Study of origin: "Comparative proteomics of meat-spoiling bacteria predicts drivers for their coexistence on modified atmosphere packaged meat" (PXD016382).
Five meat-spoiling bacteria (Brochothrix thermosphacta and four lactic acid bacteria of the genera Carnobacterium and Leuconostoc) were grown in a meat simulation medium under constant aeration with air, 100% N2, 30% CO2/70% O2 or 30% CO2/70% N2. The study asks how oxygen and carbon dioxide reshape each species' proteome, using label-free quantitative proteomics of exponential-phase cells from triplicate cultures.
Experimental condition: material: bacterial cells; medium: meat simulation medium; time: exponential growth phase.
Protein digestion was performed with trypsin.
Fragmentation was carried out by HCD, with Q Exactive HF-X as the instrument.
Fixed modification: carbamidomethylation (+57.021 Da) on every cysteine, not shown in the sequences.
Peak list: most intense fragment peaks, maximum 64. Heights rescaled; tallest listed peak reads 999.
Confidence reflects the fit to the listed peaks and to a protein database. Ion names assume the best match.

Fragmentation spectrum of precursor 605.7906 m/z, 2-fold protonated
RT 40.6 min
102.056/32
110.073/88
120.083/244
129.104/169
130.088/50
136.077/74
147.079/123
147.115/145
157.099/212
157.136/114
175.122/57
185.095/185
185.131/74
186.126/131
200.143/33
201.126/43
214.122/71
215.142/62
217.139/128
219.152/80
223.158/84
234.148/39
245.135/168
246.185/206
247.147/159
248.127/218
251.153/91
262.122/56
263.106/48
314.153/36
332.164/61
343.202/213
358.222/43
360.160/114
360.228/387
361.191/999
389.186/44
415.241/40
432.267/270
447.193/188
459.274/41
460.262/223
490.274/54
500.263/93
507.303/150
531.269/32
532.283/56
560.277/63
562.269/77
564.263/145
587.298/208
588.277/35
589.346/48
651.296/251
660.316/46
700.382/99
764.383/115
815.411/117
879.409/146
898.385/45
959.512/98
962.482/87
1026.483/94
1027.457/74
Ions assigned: 651.296 = y6, 120.083 = imm. F, 157.099 = a2, 587.298 = y6-64, 447.193 = b4, 185.095 = b2, 879.409 = y8, 564.263 = y5, 815.411 = y8-64, 764.383 = y7, 360.160 = int(PFD), 700.382 = y7-64, 1026.483 = y9, 500.263 = y5-64, 962.482 = y9-64, 562.269 = y10^2, 560.277 = b5, 332.164 = b3, 175.122 = y1, 532.283 = a5, 314.153 = b3-18
Proposed peptide: SPFDLSGGQM[+15.9949]R (prob. 0.99)
Backbone bonds with an ion: 7 of 10 | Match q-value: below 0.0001 | Residues the ladder does not order: G7-M10